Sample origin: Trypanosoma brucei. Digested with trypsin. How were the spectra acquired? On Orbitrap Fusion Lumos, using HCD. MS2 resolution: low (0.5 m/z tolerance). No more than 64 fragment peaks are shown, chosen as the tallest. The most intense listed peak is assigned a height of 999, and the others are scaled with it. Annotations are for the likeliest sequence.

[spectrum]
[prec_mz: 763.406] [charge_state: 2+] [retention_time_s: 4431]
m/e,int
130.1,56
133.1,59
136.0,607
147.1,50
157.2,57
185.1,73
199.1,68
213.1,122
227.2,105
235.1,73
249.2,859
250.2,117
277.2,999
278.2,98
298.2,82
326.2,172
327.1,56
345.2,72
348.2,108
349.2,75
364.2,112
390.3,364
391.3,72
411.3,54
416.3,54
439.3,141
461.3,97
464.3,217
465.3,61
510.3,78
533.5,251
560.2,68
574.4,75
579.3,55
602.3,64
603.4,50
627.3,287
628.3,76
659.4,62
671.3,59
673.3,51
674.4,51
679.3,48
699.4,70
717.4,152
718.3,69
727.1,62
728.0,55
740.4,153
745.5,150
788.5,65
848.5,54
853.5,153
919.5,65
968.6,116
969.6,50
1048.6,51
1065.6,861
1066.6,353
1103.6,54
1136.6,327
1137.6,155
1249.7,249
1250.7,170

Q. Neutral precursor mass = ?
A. From (m/z − 1.00728) × 2 we get 1524.797 Da.

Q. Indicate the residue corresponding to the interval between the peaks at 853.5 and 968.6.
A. Gap 115.1: aspartate (D), residue mass 115.0.

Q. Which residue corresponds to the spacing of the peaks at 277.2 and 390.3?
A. Subtraction gives 113.1, which matches the residue mass of leucine or isoleucine (L/I) (113.1).

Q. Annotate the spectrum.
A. y1 147.1; y3 349.2; y4 464.3; y5 627.3; y6 740.4; y7 853.5; y8 968.6; y9 1065.6; y9++ 533.5; y10 1136.6; y11 1249.7; b2 277.2; b3 390.3; b4 461.3; b6 673.3; y1-NH3 130.1; y9-NH3 1048.6; a2 249.2; b3 isotope 391.3; y4 isotope 465.3; y5 isotope 628.3; y8 isotope 969.6; y9 isotope 1066.6; y10 isotope 1137.6; y11 isotope 1250.7

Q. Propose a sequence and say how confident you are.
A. YLLAPDLLYDMAK
Confidence: high, 99%
Lower-ranked matches: none